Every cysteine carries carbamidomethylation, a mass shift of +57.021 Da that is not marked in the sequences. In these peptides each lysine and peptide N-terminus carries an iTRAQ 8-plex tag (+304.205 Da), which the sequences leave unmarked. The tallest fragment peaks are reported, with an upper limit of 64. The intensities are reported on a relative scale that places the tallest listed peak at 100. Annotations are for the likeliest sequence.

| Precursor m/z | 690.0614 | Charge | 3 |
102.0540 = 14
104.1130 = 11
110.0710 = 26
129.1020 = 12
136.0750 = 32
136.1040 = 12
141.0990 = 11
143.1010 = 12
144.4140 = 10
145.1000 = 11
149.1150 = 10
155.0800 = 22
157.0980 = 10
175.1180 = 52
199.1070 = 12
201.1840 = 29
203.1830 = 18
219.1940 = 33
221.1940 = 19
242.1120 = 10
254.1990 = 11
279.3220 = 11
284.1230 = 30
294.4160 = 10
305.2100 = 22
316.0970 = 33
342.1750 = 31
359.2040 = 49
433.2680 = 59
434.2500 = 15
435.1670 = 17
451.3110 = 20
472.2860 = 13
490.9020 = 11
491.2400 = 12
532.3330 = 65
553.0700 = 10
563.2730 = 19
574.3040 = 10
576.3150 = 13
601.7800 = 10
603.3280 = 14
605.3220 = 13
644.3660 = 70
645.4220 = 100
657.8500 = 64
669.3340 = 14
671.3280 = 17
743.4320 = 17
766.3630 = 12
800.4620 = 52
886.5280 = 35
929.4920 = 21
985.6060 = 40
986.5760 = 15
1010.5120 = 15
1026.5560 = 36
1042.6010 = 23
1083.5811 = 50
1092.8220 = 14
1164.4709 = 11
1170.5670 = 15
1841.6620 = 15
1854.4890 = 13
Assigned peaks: 645.4220 (b3+); 644.3660 (y6+); 532.3330 (b2+); 433.2680 (b1+); 800.4620 (y8+); 175.1180 (y1+); 1083.5811 (y11+); 359.2040 (y3+); 985.6060 (b7+); 1026.5560 (y10+); 886.5280 (b6+); 342.1750 (y3-NH3+); 284.1230 (int GPE); 1042.6010 (b8+); 305.2100 (tag ion); 155.0800 (int GP); 929.4920 (y9+); 743.4320 (y7+); 102.0540 (imm. E); 472.2860 (y4+); 129.1020 (int GV-CO); 242.1120 (int PSG); 157.0980 (int GV)
Best hit: QVLPSGVGPEGVTAIPSR, probability 0.99
Calculated monoisotopic mass: 2067.1631 Da
Cleavages seen: 13 of 17
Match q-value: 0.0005
Protein: Phytase-like domain-containing protein (PHATRDRAFT_47612, B7G4A0)
Position in protein: 383-400
Protein's organism: Phaeodactylum tricornutum
Stretches of unproven order: P4-G6, T13-A14, P16-S17

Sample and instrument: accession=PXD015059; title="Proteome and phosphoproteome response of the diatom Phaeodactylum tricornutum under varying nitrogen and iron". organism=Phaeodactylum tricornutum. Sample conditions: material: cells. The protease here was trypsin. Source instrument: LTQ Orbitrap Velos.